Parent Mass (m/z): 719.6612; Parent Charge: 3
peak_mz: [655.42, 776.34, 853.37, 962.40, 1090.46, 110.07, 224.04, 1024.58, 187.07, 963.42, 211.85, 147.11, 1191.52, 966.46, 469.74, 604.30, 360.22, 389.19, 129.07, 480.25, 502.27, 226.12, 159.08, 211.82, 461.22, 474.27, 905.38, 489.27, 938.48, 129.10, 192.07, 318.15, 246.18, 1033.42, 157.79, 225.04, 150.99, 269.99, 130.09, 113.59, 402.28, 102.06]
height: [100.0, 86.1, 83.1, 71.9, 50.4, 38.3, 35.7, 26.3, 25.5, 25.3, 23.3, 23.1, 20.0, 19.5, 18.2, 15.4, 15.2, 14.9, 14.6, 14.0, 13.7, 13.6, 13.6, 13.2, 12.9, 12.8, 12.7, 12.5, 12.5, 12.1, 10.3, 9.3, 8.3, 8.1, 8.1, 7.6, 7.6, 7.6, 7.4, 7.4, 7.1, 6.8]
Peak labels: 102.06 immonium E; 110.07 immonium H; 129.07 internal GA; 129.10 y1-H2O; 130.09 y1-NH3; 147.11 y1; 159.08 internal TG; 187.07 internal GE; 226.12 b3-H2O; 246.18 y2; 360.22 y3; 480.25 b5; 489.27 y4; 604.30 y5; 776.34 y7; 853.37 b9; 905.38 y8; 962.40 y9; 966.46 b10; 1090.46 y11; 1191.52 y12
Ranking:
#1 GSVVHSGDNLTGAGEGDDENVK	99%
Formula: C86H137N27O38
Calculated mass: 2155.9618 Da
Mass error: -0.0 ppm
Intensity explained: 60%
Bonds covered: 12 of 21
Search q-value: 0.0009
Neutral mass: 2155.962 Da
Stretches of unproven order: G1-H5, S6-N9, G12-A13, G16-D17

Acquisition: Organism: Bacillus subtilis subsp. subtilis str. 168. Recorded for this sample: strain: 168. For digestion, trypsin was used. MS instrument: Q Exactive.